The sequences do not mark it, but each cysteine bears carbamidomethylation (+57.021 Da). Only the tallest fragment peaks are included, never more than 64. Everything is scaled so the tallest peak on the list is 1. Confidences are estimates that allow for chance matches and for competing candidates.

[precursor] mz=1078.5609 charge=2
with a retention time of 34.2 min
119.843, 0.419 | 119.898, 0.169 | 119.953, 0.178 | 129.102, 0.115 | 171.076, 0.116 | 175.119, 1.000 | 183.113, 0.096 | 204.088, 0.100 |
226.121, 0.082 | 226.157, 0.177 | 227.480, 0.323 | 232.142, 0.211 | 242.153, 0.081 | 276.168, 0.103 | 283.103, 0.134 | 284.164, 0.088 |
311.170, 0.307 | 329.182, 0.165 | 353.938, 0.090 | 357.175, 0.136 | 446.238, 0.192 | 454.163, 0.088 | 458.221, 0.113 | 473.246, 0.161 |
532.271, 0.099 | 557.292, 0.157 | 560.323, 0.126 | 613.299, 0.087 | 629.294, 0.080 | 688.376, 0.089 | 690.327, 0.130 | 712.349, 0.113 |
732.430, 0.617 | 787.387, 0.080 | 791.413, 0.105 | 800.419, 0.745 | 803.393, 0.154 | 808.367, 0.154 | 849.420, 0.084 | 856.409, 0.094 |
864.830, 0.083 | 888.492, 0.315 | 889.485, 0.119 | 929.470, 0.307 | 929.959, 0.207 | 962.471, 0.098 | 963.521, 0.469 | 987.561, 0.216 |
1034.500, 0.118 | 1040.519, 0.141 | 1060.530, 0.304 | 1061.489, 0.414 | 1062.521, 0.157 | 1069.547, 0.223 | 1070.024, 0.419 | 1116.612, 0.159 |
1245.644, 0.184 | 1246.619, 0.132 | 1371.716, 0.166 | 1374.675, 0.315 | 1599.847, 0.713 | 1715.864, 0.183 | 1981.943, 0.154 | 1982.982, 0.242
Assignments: 175.119 y1, 183.113 b2-18, 276.168 y2, 311.170 b3-18, 329.182 b3, 357.175 int(QLD), 557.292 b5, 560.323 y5, 688.376 y6, 712.349 int(PKEEEV), 791.413 y14-18^2, 800.419 y14^2, 849.420 y15-17^2, 888.492 y8, 987.561 y9, 1040.519 b9, 1069.547 p-18^2, 1116.612 y10, 1245.644 y11, 1374.675 y12, 1599.847 y14
Possible peptides:
1. VTQLDPKEEEVSLQGINTR: 99%
Chemical formula: C91H154N26O34
Intensity explained: 41%
Bond coverage: 11 of 18
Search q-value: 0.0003
Protein match: Actin-binding protein WASF2 (WASF2, A2VDK6)
Location: 79-97
Residues the ladder does not order: V1-Q3, L4-D5, P6-K7, S12-L13, G15-N17

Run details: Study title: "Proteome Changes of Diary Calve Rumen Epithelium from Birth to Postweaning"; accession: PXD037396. Sample species: Bos taurus. Experimental condition: strain: Holstein; material: rumen epithelium. Proteins were subjected to digestion with trypsin. MS/MS on Q Exactive HF, fragmentation by HCD.